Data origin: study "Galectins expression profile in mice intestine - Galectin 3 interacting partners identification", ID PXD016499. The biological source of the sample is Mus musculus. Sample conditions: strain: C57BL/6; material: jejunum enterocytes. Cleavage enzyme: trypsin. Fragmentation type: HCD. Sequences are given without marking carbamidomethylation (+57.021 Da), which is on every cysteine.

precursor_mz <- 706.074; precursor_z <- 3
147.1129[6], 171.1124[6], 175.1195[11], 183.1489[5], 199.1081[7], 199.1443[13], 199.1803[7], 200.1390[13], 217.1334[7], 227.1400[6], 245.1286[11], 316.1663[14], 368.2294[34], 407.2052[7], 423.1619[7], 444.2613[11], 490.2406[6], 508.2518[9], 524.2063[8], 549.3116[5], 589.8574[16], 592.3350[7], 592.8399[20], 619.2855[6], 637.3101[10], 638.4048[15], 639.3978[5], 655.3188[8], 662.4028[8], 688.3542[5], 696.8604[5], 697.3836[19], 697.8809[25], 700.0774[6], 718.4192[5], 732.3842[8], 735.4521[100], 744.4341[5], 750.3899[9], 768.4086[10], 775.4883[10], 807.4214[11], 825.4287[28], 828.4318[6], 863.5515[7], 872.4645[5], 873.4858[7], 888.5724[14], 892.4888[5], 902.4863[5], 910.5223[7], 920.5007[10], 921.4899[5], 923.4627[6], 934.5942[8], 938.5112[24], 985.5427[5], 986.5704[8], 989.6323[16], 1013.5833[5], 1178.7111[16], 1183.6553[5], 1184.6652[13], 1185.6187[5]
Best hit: (ac)-AGVHTFLGIPFAKPPVGPLR - 75%
Fragment annotation: 175.1195 [y1], 638.4048 [y6], 735.4521 [y7], 368.2294 [y7++], 863.5515 [y8], 934.5942 [y9], 1178.7111 [y11], 589.8574 [y11++], 407.2052 [b4], 508.2518 [b5], 655.3188 [b6], 768.4086 [b7], 825.4287 [b8], 938.5112 [b9], 718.4192 [y7-NH3], 490.2406 [b5-H2O], 637.3101 [b6-H2O], 750.3899 [b7-H2O], 807.4214 [b8-H2O], 920.5007 [b9-H2O], 910.5223 [a9], 700.0774 [prec-H2O+++], 171.1124 [internal LG], 200.1390 [internal AK], 217.1334 [internal PF-CO], 245.1286 [internal PF], 316.1663 [internal PFA], 444.2613 [internal PFAK]